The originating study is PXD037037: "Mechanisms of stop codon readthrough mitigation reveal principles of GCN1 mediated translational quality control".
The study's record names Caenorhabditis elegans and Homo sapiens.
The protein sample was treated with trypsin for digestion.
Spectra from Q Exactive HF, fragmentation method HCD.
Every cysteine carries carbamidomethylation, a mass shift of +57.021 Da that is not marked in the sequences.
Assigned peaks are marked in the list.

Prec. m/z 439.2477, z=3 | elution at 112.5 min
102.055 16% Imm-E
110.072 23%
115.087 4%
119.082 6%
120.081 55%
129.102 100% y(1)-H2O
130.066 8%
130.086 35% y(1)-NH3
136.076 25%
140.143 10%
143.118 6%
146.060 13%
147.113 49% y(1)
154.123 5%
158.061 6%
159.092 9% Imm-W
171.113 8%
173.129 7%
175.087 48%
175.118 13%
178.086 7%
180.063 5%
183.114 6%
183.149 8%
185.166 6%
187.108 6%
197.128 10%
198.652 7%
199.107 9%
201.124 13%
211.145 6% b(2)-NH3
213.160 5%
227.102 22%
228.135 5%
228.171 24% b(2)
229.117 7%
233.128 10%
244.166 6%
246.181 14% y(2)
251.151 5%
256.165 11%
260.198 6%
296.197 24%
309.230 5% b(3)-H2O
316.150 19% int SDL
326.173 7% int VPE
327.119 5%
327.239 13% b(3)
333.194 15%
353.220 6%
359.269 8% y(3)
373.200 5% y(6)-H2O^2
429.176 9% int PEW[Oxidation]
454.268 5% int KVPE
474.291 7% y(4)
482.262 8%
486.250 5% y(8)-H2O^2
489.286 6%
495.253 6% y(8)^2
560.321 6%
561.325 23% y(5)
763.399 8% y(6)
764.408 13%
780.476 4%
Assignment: VKVPEW[Oxidation]SDLVK
Probability: 0.85
Competing matches: something else (prob. 0.15)
Modifications: oxidation on W6
Elemental formula: C61H98N14O18
Monoisotopic mass: 1314.7184 Da
Error: +2.2 ppm
Explained intensity: 44%
Cleavages seen: 8 of 10
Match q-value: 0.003
Protein: Small ribosomal subunit protein eS19 (rps-19, O18650)
Residues: 29-39
Protein's organism: Caenorhabditis elegans
Precursor neutral mass: 1314.721 Da
Stretches of unproven order: V1-K2, P4-E5